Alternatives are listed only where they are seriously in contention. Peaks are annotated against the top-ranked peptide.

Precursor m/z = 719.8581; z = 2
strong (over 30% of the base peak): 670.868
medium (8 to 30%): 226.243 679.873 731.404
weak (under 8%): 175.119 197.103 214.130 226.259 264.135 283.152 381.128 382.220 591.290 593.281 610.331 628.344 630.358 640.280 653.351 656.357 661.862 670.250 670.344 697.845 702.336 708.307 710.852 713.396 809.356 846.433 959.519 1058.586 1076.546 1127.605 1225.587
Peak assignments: 175.12 = y1; 197.10 = b2-NH3; 214.13 = b2; 283.15 = b3-H3PO4; 381.13 = b3; 382.22 = b4-H3PO4; 593.28 = b5; 610.33 = b6-H3PO4; 630.36 = y6; 670.87 = p-H3PO4++; 708.31 = b6; 710.85 = p-H2O++; 713.40 = y7-H2O; 731.40 = y7; 809.36 = b7; 846.43 = y8; 959.52 = y9; 1058.59 = y10; 1127.61 = y11-H3PO4; 1225.59 = y11
Candidate: GRS[Phospho]VLDTPLSSAR
Match confidence: very strong
Mods: phosphorylation on S3 | Monoisotopic mass: 1437.6977 Da | Cleavages seen: 7 of 12 | From protein: Alkaline/neutral invertase CINV1 (CINV1, Q9LQF2) | Species: Arabidopsis thaliana | Precursor neutral mass: 1437.702 Da

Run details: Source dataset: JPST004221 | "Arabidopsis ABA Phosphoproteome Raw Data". Organism: Arabidopsis thaliana. Recorded for this sample: strain: Col-0; genotype: wild type; material: root; treatment: abscisic acid (ABA); dose: 50 µM; time: 0 min; extract: phosphopeptide enrichment (HAMMOC). Enzyme: trypsin. Acquisition details: instrument Q Exactive, fragmentation HCD.